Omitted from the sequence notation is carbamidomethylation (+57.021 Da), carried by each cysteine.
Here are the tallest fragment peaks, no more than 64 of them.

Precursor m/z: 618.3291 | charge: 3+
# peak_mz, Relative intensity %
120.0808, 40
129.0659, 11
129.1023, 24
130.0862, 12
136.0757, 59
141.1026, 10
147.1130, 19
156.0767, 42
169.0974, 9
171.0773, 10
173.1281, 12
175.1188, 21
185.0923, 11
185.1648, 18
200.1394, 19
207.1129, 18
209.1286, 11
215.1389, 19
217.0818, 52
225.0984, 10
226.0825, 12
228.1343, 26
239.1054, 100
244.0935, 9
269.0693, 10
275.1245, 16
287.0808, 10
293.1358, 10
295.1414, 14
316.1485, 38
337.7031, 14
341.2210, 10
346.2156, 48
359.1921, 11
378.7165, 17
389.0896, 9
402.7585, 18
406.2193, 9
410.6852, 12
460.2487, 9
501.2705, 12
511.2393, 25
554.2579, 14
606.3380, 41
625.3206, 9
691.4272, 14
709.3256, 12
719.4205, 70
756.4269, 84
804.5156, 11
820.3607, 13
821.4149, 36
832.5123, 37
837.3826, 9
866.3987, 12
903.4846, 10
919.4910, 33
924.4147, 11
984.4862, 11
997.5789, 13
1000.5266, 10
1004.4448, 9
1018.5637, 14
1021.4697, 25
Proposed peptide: AGLLHNILPSQSTDLHH
How sure: 0.99
Formula: C81H129N25O25
Theoretical neutral mass: 1851.9591 Da
Precursor error: +3.4 ppm
Bond coverage: 10 of 16
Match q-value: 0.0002
Specificity: one end was not made by the enzyme
Interpreted peaks: 129.0659 is b2 | 156.0767 is y1 | 275.1245 is y2-18 | 293.1358 is y2 | 341.2210 is int(NIL) | 406.2193 is y3 | 410.6852 is y7-17(2+) | 511.2393 is y9(2+) | 606.3380 is b6 | 691.4272 is a7 | 709.3256 is y6 | 719.4205 is b7 | 820.3607 is y7-17 | 837.3826 is y7 | 924.4147 is y8 | 1004.4448 is y9-17 | 1021.4697 is y9

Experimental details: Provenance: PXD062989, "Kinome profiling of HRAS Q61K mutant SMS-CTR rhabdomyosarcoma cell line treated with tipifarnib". The sample was sourced from Homo sapiens. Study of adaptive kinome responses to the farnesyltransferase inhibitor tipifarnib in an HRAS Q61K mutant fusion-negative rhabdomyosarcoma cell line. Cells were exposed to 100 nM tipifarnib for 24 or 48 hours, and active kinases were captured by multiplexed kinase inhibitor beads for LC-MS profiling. The sample: strain: SMS-CTR; material: rhabdomyosarcoma cell line; genotype: HRAS Q61K mutant; extract: multiplexed kinase inhibitor bead enrichment. Protein cleavage by trypsin. Instrument: Q Exactive HF (fragmentation by HCD).